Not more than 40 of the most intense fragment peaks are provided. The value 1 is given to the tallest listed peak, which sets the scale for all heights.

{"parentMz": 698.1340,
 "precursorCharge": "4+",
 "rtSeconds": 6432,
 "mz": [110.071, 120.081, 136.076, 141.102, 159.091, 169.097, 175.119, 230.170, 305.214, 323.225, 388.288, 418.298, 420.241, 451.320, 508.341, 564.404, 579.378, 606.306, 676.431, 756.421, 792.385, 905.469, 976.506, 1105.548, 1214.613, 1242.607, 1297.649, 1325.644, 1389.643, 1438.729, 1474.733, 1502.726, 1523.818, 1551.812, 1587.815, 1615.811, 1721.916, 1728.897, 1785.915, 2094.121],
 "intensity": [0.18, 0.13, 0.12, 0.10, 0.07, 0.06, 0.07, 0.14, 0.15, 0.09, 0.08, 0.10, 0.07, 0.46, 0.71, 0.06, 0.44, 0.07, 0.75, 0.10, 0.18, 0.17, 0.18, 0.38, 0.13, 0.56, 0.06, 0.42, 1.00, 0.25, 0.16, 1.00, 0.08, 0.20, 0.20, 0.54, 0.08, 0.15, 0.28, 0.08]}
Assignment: (+304.21)-DEGWLAEHM(+15.99)LILGITNPAGK(+304.21) 99%
Molecular formula: C113[13C]14H203N27[15N]4O36S
Error: -0.4 ppm
Matched intensity: 89%
Marked peaks: 451.320: y1; 508.341: y2; 579.378: y3; 676.431: y4; 420.241: b1; 606.306: b3; 792.385: b4; 905.469: b5; 976.506: b6; 1105.548: b7; 1242.607: b8; 1389.643: b9; 1502.726: b10; 1615.811: b11; 1728.897: b12; 1785.915: b13; 1325.644: b9-CH4SO; 1438.729: b10-CH4SO; 1551.812: b11-CH4SO; 1721.916: b13-CH4SO; 1214.613: a8; 1474.733: a10; 1587.815: a11; 141.102: internal PA-CO; 169.097: internal PA; 110.071: imm(H); 159.091: imm(W); 305.214: tag ion

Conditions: The analysed material came from Mus musculus. Conditions of this sample: material: chondrocytes; extract: total protein (unenriched); fraction: 07. Protease: trypsin. Spectrometer: Orbitrap Fusion Lumos.